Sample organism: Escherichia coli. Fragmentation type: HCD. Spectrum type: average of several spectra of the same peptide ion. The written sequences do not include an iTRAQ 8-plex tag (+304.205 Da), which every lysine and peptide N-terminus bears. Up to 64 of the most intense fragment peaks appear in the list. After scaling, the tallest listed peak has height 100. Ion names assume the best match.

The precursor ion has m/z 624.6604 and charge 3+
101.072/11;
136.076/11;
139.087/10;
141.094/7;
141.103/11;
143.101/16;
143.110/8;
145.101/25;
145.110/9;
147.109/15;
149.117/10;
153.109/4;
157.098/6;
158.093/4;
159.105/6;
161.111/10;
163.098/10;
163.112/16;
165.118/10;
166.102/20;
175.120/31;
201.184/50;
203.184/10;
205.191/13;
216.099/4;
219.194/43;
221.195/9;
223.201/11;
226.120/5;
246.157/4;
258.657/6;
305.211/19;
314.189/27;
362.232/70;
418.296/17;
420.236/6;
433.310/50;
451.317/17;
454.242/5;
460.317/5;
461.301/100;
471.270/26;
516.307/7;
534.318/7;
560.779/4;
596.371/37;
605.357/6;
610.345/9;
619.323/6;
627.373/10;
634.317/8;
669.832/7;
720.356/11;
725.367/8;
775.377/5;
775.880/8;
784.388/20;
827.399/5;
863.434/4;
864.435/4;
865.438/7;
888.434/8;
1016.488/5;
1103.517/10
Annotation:
175.120: y1 +R
246.157: y2 +A
471.270: y4 +PQ
627.373: y5 +R
314.189: y5++
560.779: y9++
634.317: y10++ +F
669.832: y11++ +A
720.356: y12++ +T
534.318: b2 +QT
605.357: b3 +A
158.093: y1-NH3
454.242: y4-NH3
610.345: y5-NH3
725.367: y6-NH3
888.434: y7-NH3
1016.488: y8-NH3
1103.517: y9-NH3
516.307: b2-H2O
101.072: immonium Q
136.076: immonium Y
305.211: intact tag
Match: QTAFSQYDRPQAR
Estimated confidence: firm
Modifications: only the fixed ones
Calculated mass: 1870.9593 Da
Cleavages seen: 8 of 12
Taxon: Escherichia coli
Residues whose order the peaks leave open: S5-D8, P10-Q11